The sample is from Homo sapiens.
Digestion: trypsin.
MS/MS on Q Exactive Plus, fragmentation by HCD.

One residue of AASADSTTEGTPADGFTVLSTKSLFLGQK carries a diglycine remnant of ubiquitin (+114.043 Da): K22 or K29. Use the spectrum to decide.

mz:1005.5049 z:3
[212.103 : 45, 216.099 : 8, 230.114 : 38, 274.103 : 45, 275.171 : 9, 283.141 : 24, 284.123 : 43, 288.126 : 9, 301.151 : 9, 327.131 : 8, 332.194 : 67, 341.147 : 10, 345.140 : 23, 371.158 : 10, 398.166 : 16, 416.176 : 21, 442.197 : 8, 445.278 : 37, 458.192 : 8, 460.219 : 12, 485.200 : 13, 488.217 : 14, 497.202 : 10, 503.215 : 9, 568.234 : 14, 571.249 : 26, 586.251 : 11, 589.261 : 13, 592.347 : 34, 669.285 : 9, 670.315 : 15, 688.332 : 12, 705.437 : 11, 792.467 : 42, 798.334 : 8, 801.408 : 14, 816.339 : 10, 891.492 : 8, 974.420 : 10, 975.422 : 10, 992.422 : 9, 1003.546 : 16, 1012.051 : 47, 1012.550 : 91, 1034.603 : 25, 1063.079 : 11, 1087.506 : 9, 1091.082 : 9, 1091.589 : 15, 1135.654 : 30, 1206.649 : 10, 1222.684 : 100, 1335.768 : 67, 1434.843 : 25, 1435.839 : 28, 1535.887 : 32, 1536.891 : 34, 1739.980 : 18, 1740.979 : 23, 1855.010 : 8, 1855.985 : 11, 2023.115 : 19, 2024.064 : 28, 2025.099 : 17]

Putting the modification on K22 matches y3 at 332.194, y4 at 445.278 and y7 at 792.467; putting it on K29 does not. site: K22 | peptide: AASADSTTEGTPADGFTVLSTK(gg)SLFLGQK.

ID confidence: almost certain
Fragment annotation:
1222.684: y10
1012.550: y18 2+ isotope
332.194: y3
1335.768: y11
1012.051: y18 2+
274.103: int. SAD
212.103: b3-H2O
284.123: int. PAD
792.467: y7
230.114: b3
445.278: y4
1536.891: y13 isotope
592.347: y5
1535.887: y13
1135.654: y9
1435.839: y12 isotope
1434.843: y12
1034.603: y8
283.141: b4-H2O
1740.979: y15 isotope
345.140: int. ASAD
416.176: b5
2023.115: y18
1739.980: y15
398.166: b5-H2O
1003.546: y18-NH3 2+
1091.589: y20 2+ isotope
488.217: int. PADGF
485.200: b6-H2O
589.261: int. PADGFT
705.437: y6
586.251: b7-H2O
975.422: b11-H2O isotope
341.147: int. PADG
974.420: b11-H2O
816.339: b9-H2O
503.215: b6
301.151: b4
1091.082: y20 2+
992.422: b11
275.171: y2
1855.010: y16